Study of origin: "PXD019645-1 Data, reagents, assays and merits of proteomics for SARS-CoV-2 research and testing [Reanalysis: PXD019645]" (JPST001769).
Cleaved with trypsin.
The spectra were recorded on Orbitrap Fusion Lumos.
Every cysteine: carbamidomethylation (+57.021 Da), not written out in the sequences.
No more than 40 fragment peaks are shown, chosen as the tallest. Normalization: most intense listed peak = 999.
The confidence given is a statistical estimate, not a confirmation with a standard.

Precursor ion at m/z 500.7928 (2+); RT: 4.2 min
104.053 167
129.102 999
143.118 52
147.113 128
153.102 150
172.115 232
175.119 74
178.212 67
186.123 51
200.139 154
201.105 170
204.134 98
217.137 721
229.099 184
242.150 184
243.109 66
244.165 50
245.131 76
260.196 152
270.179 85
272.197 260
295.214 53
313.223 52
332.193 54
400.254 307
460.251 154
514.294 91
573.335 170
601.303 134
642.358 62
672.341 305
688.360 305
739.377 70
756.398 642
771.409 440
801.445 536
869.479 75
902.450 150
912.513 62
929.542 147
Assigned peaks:
129.102 → y1-H2O
147.113 → y1
186.123 → y2-H2O
200.139 → b2
204.134 → y2
242.150 → int LGA
295.214 → b3-H2O
313.223 → b3
332.193 → y3
460.251 → y5
573.335 → y6
688.360 → y7
801.445 → y8
912.513 → y9-NH3
929.542 → y9
Proposed sequence: AKLDLGAQGK
Estimated probability: 0.99
Modified residues: none
Formula: C43H77N13O14
Matched intensity: 40%
Cleavages seen: 8 of 9
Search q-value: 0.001
Measured neutral mass: 999.571 Da
Residues whose order the peaks leave open: G6-A7